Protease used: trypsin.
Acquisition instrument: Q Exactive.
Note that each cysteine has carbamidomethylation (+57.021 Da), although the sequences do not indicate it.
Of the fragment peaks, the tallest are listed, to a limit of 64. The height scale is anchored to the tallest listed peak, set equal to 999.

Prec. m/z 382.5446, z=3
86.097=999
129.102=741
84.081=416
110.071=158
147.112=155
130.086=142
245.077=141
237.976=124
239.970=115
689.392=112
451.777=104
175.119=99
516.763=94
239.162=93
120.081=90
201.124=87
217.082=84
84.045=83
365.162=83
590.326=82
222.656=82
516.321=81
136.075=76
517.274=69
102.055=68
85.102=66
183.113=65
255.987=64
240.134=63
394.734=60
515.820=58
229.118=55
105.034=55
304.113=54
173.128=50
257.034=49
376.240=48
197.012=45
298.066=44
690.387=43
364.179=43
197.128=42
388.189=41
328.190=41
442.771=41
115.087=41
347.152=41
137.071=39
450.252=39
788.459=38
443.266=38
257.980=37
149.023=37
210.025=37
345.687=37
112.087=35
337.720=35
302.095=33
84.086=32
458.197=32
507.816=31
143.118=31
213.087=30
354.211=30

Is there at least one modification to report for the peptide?
No, none.

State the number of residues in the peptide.
Its length is 10 residues.

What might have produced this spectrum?
IDEVVSRAEK - very high, 99%

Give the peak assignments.
84.05 Imm-E-H2O | 84.08 Imm-K-NH3 | 86.10 Imm-L/I | 102.06 Imm-E | 112.09 Imm-R-NH3 | 129.10 y1-H2O | 130.09 y1-NH3 | 147.11 y1 | 201.12 a2 | 229.12 b2 | 394.73 y7++ | 450.25 y8-H2O++ | 516.76 y9++ | 590.33 y5 | 689.39 y6 | 788.46 y7

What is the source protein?
RNA demethylase ALKBH5 (ALKBH5, Q6P6C2, Homo sapiens), residues 107 to 116 (not unique: other genes encoding it, 1).

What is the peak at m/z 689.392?
It is y6 at m/z 689.392: the last 6 residues (VSRAEK), charge 1+.

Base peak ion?
m/z 86.097 is assigned as Imm-L/I, that is, the immonium ion of leucine or isoleucine.